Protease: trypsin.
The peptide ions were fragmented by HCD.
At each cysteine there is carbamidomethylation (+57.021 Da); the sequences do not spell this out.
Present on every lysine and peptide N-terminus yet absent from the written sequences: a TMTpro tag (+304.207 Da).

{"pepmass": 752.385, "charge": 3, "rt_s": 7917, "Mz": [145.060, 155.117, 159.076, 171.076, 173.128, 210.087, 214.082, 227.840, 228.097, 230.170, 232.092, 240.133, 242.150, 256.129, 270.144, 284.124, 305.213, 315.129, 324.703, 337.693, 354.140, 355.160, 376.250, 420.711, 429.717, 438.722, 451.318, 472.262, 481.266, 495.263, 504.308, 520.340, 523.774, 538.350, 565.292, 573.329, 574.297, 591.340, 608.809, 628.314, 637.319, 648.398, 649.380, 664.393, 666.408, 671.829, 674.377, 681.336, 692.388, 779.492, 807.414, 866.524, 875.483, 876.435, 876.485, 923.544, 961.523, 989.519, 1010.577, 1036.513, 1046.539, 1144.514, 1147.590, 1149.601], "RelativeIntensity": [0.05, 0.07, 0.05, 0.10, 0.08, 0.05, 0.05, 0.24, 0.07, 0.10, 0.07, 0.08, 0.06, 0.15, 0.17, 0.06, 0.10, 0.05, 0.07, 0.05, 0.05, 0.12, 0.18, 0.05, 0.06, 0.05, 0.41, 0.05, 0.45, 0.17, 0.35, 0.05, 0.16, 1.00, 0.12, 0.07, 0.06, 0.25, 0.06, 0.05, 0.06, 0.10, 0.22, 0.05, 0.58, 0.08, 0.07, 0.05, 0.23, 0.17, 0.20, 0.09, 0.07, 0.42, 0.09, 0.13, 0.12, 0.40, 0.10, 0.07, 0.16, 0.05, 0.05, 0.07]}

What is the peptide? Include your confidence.
AQSTDS(+79.97)LGTSGSLQSK
Estimated confidence: near certain
Alternatives: n/a

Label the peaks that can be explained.
internal SG at 145.060, internal GT at 159.076, internal SGS-H2O at 214.082, internal SGS at 232.092, internal LQ at 242.150, intact tag at 305.213, y(3)-H2O++ at 324.703, b(1) at 376.250, y(1) at 451.318, b(2) at 504.308, y(2)-H2O at 520.340, y(2) at 538.350, b(3)-H2O at 573.329, b(3) at 591.340, y(3)-H2O at 648.398, y(3)-NH3 at 649.380, a(4) at 664.393, y(3) at 666.408, b(4)-H2O at 674.377, b(4) at 692.388, y(4) at 779.492, b(5) at 807.414, y(5) at 866.524, y(6) at 923.544, b(7)-H3PO4 at 989.519, y(7) at 1010.577, b(8)-H3PO4 at 1046.539, b(8) at 1144.514, b(9)-H3PO4 at 1147.590